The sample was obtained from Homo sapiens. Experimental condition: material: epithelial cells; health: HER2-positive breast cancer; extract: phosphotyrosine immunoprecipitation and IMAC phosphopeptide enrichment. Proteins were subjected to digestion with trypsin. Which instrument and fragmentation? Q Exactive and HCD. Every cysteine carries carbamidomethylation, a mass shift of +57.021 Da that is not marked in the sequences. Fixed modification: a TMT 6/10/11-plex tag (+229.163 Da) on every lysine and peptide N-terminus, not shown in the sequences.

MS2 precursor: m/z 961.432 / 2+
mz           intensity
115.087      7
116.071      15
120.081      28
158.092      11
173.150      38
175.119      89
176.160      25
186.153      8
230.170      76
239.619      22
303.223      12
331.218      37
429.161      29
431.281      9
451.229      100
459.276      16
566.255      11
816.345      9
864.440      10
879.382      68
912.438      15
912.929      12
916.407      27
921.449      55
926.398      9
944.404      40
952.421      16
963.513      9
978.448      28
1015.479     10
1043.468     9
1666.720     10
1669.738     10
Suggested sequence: TQY(+79.97)NQVPSEDFER (secure)
Molecular formula: C77[13C]4H122N20[15N]O31P | Monoisotopic mass: 1920.8458 Da | Share of listed intensity explained: 75% | Backbone bonds with an ion: 8 of 12 | Neutral mass: 1920.849 Da | Order not fixed by the main ion series: Y3-N4, P7-E9, F11-E12
Assigned peaks:
175.119,y(1)+
451.229,y(3)+
566.255,y(4)+
879.382,y(7)+
978.448,y(8)+
331.218,b(1)+
459.276,b(2)+
816.345,b(4)+
944.404,b(5)+
1043.468,b(6)+
158.092,y(1)-NH3+
926.398,b(5)-H2O+
303.223,a(1)+
431.281,a(2)+
916.407,a(5)+
1015.479,a(6)+
912.438,precursor-H3PO4++
952.421,precursor-H2O++
429.161,int PSED
120.081,Imm-F
230.170,cleaved tag